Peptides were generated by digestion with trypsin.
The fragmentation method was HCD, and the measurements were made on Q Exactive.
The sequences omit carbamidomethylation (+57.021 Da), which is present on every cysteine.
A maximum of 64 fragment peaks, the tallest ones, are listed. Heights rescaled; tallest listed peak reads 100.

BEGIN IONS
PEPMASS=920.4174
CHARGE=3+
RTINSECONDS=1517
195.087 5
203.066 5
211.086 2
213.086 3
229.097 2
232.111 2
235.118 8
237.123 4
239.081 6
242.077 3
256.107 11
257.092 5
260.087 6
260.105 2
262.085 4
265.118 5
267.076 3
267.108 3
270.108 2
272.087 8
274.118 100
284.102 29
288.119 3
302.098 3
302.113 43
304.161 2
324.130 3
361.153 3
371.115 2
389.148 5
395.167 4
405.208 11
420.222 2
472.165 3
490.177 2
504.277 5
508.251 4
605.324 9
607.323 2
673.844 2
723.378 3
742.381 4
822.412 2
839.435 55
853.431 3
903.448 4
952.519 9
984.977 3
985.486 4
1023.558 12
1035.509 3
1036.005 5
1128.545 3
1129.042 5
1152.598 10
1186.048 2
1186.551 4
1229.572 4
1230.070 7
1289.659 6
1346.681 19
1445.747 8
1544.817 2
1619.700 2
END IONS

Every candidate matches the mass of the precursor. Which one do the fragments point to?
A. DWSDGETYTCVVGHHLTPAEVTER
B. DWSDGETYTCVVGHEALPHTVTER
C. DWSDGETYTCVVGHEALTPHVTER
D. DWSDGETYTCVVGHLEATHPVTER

Candidate B: DWSDGETYTCVVGHEALPHTVTER. Matched fragment ions of the b and y series: 18 for A, 24 for B, 22 for C and 20 for D.

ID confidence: very strong, 99%
Annotation: 195.09 -> int GH | 203.07 -> int SD | 232.11 -> int CV-CO | 235.12 -> int PH | 237.12 -> int TY-CO | 242.08 -> int SDG-H2O | 260.09 -> int SDG | 260.11 -> int CV | 262.09 -> int TC | 265.12 -> int TY | 267.11 -> int HE | 270.11 -> int GET-H2O | 274.12 -> a2 | 284.10 -> b2-H2O | 288.12 -> int GET | 302.10 -> int DGE | 302.11 -> b2 | 304.16 -> y2 | 324.13 -> int GHE | 361.15 -> a3 | 389.15 -> b3 | 395.17 -> int GHEA | 405.21 -> y3 | 420.22 -> y7++ | 504.28 -> y4 | 605.32 -> y5 | 673.84 -> y12++ | 723.38 -> y13++ | 742.38 -> y6 | 822.41 -> y7-NH3 | 839.44 -> y7 | 903.45 -> y16++ | 952.52 -> y8 | 984.98 -> y17++ | 985.49 -> y17++ 13C | 1023.56 -> y9 | 1035.51 -> y18++ | 1036.01 -> y18++ 13C | 1128.55 -> y20++ | 1129.04 -> y20++ 13C | 1152.60 -> y10 | 1186.05 -> y21++ | 1186.55 -> y21++ 13C | 1229.57 -> y22++ | 1230.07 -> y22++ 13C | 1289.66 -> y11 | 1346.68 -> y12 | 1445.75 -> y13 | 1544.82 -> y14